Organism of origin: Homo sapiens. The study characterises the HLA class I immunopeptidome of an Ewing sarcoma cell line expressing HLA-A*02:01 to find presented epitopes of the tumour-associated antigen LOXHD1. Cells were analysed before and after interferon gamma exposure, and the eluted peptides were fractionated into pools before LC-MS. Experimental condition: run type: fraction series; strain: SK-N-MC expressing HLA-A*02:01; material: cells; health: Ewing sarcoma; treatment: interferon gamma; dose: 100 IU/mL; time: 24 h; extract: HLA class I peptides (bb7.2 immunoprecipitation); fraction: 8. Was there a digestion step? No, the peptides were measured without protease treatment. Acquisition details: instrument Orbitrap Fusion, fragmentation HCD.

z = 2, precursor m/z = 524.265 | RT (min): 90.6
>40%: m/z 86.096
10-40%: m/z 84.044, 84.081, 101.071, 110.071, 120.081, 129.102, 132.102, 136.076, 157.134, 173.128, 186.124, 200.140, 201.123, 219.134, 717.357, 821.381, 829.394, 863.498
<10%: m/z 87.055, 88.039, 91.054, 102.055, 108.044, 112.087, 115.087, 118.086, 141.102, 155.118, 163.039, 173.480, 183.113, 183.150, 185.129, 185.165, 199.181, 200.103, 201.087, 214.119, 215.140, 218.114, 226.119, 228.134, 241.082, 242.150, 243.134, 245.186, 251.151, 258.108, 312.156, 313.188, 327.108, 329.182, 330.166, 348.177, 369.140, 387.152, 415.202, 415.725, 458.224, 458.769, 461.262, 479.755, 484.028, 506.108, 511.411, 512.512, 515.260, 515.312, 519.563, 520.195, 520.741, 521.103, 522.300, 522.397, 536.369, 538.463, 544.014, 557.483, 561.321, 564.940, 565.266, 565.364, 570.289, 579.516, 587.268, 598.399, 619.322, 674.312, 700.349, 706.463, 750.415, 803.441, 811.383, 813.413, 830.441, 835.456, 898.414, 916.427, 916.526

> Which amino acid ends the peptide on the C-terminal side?
Leucine or isoleucine, symbol L/I.

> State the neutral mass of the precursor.
Computed: 1046.515 Da. Method: (m/z − 1.00728) × 2.

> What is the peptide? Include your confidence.
SLQEELESL
Probability: 0.99

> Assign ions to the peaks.
y1 (132.102), y2 (219.134), y3 (348.177), y4 (461.262), b2 (201.123), b3 (329.182), b4 (458.224), b5 (587.268), b6 (700.349), b7 (829.394), b8 (916.427), y3-H2O (330.166), b2-H2O (183.113), b3-NH3 (312.156), b7-H2O (811.383), b8-H2O (898.414), a2 (173.128), p-H2O++ (515.260), int(QEE-H2O) (369.140), int(QEE) (387.152), Imm-E-H2O (84.044), Imm-L/I (86.096), Imm-Q (101.071), Imm-E (102.055)

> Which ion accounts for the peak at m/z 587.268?
At m/z 587.268: b5, corresponding to the first 5 residues (SLQEE), charge 1+.